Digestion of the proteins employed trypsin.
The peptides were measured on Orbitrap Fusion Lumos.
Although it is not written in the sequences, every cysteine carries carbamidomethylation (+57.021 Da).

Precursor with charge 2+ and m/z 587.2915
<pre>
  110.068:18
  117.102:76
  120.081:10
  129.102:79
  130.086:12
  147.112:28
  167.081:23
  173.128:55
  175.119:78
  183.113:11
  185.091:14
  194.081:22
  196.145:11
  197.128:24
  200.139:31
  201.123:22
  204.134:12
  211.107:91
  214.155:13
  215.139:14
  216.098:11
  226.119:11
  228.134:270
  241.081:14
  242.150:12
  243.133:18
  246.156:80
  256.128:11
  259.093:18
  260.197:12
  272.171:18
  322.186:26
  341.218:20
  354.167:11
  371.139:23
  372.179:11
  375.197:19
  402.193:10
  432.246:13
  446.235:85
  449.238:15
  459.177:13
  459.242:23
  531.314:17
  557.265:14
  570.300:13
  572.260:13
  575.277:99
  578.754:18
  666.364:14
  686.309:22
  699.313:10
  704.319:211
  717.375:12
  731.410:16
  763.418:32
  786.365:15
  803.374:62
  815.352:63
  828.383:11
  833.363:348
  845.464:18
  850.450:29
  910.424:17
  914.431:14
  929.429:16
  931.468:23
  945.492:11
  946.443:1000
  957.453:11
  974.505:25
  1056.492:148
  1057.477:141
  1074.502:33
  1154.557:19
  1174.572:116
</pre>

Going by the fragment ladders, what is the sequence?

The 2+ precursor at m/z 587.2915 corresponds to a neutral mass of 1172.568 Da.

Stepping through the y ions from the C-terminus, beginning from water plus a proton (19.018):
y1 175.119: +156.101 = R
y2 246.156: +71.037 = A
y3 375.197: +129.041 = E
y4 446.235: +71.038 = A
y5 575.277: +129.042 = E
y6 704.319: +129.042 = E
y7 833.363: +129.044 = E
y8 946.443: +113.080 = L/I
y9 1074.502: +128.059 = Q
Gap from the last y ion to MH+: 99.07 = V

Reading the b ions from the N-terminus, with a proton (1.007) as the start:
b2 228.134: +227.127 = maybe A + R, or L/I + N, or Q + V; order not shown
b3 341.218: +113.084 = L/I

Matched peptide: VQLEEEAEAR. Calculated mass: 1172.567 Da. These steps cannot tell L from I.

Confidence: confident, 99%
Fragment annotation: y1 = 175.119 | a2 = 200.139 | b2-NH3 = 211.107 | int. QL-CO = 214.155 | int. LE-CO = 215.139 | b2 = 228.134 | int. EE-H2O = 241.081 | int. QL = 242.150 | int. LE = 243.133 | y2 = 246.156 | int. EE = 259.093 | b3 = 341.218 | y3 = 375.197 | y4 = 446.235 | y5-H2O = 557.265 | y5 = 575.277 | y6-H2O = 686.309 | y6 = 704.319 | y7-H2O = 815.352 | y7 = 833.363 | y8 = 946.443 | y9-H2O = 1056.492 | y9-NH3 = 1057.477 | y9 = 1074.502